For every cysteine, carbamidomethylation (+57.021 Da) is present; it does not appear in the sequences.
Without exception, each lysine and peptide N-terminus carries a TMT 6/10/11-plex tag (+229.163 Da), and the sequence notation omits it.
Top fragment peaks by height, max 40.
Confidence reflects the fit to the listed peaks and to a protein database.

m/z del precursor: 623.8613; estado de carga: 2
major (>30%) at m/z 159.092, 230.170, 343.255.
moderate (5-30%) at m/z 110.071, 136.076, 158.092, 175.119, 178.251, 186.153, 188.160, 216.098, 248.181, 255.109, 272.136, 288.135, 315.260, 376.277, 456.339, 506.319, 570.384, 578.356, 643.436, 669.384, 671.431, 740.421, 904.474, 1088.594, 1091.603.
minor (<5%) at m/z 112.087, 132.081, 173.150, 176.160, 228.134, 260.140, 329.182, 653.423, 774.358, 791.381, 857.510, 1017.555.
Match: LLNTWTNR
Confidence: high
PTMs: only the fixed ones; Precursor mass error: +3.8 ppm; Explained intensity: 72%; Bond coverage: 6 of 7; Protein: DNA-dependent protein kinase catalytic subunit (PRKDC, P78527); Residues: 3160-3167; Observed mass: 1245.708 Da; Residues whose order the peaks leave open: T6-N7
Peak identities:
mz,ion
175.12,y1
791.38,y6
904.47,y7
343.26,b1
456.34,b2
570.38,b3
671.43,b4
857.51,b5
158.09,y1-NH3
272.14,y2-NH3
774.36,y6-NH3
653.42,b4-H2O
315.26,a1
643.44,a4
216.10,internal NT
228.13,internal LN
260.14,internal TW-CO
288.14,internal TW
329.18,internal LNT
112.09,R-NH3 immonium
159.09,W immonium
230.17,tag ion

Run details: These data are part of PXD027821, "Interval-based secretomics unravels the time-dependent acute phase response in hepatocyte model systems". Source organism: Homo sapiens. Digestion: trypsin. Instrument for these spectra: Q Exactive.